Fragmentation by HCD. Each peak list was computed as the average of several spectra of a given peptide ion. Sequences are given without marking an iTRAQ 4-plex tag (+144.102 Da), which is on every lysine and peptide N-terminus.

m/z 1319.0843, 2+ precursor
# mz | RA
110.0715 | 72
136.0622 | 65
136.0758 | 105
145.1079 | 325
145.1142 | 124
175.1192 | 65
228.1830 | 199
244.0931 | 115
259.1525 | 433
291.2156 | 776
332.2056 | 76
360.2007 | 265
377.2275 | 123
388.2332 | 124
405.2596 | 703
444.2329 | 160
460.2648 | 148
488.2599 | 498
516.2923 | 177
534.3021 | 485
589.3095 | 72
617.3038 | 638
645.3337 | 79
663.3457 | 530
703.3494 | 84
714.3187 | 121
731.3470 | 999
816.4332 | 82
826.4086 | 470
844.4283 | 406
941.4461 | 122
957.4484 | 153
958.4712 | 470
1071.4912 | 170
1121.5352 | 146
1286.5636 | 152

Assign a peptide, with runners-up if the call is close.
NTQENLNYDDNTNMYEENK
Est. probability: 99%

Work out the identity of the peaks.
mz,ion
291.2156,y_1 +K
405.2596,y_2 +N
534.3021,y_3 +E
663.3457,y_4 +E
826.4086,y_5 +Y
957.4484,y_6 +M
1071.4912,y_7 +N
259.1525,b_1 +N
360.2007,b_2 +T
488.2599,b_3 +Q
617.3038,b_4 +E
731.3470,b_5 +N
844.4283,b_6 +L
958.4712,b_7 +N
1121.5352,b_8 +Y
388.2332,y_2-NH3
516.2923,y_3-H2O
645.3337,y_4-H2O
714.3187,b_5-NH3
941.4461,b_7-NH3
332.2056,a_2
460.2648,a_3
589.3095,a_4
703.3494,a_5
816.4332,a_6
244.0931,int(EN)
136.0758,Imm-Y
145.1079,cleaved tag

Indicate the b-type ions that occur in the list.
b1, b2, b3, b4, b5, b6, b7 and b8.

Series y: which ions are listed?
y1, y2, y3, y4, y5, y6 and y7.